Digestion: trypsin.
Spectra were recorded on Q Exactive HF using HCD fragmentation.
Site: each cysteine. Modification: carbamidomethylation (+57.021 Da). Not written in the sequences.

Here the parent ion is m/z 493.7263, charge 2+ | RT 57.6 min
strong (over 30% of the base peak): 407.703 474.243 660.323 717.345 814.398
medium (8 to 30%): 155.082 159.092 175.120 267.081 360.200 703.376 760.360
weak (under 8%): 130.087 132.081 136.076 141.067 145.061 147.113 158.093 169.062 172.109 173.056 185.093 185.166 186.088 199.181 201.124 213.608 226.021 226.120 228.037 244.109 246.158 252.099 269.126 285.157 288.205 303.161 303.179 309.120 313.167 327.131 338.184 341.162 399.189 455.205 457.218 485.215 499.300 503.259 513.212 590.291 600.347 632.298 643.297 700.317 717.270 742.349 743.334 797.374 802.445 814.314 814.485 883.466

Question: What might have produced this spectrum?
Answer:
  GDPGWNGQR 99%

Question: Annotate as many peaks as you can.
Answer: a2 = 145.061; internal-PG = 155.082; y1-NH3 = 158.093; immonium W = 159.092; b2 = 173.056; y1 = 175.120; internal-GQ = 186.088; internal-GW = 244.109; b3-H2O = 252.099; y2 = 303.179; b4-H2O = 309.120; b4 = 327.131; internal-PGW = 341.162; y3 = 360.200; y7-NH3++ = 399.189; y7++ = 407.703; internal-PGWN = 455.205; y4-NH3 = 457.218; y4 = 474.243; precursor-NH3++ = 485.215; b5 = 513.212; y5-NH3 = 643.297; y5 = 660.323; y6-NH3 = 700.317; y6 = 717.345; y7-NH3 = 797.374; y7 = 814.398

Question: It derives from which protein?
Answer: Calcium homeostasis endoplasmic reticulum protein (CHERP, Q8IWX8), residues 468 to 476.